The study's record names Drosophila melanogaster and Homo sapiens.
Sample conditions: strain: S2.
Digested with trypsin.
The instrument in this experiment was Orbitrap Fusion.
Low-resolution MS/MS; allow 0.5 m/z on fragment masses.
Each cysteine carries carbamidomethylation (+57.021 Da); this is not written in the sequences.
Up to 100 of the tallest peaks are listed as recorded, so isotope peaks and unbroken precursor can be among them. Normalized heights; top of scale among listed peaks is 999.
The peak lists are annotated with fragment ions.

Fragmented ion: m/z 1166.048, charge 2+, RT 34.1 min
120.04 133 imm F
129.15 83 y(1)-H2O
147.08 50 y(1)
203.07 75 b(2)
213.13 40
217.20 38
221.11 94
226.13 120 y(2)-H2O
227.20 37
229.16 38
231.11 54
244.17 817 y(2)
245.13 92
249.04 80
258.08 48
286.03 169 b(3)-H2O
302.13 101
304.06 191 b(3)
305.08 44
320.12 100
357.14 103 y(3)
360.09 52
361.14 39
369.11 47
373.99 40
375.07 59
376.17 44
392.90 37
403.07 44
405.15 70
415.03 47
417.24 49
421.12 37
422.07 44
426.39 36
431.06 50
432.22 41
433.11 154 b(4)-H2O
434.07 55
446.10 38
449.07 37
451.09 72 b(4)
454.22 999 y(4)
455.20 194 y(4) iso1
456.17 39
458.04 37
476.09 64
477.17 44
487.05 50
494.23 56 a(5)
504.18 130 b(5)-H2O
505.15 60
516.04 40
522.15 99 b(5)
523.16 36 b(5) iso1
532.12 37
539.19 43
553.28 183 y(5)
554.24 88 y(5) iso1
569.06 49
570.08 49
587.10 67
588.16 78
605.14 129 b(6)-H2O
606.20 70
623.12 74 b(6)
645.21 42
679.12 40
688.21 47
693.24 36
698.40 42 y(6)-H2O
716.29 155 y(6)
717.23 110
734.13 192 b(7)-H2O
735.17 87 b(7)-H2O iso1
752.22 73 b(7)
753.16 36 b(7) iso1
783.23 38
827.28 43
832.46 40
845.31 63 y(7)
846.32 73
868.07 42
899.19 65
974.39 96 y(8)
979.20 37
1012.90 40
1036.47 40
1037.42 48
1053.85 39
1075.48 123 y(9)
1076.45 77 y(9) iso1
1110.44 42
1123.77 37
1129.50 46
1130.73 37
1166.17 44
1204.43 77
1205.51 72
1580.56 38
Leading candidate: SDTFATEFDLETEEYVPLPK
Chance of being right: 99%
Molecular formula: C106H155N21O38; Calculated mass: 2330.0842 Da; Bonds covered: 15 of 19; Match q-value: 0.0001; Protein: RuvB-like helicase 1 (pont, Q9VH07); Precursor neutral mass: 2330.081 Da; Residues the ladder does not order: S1-D2, F8-E11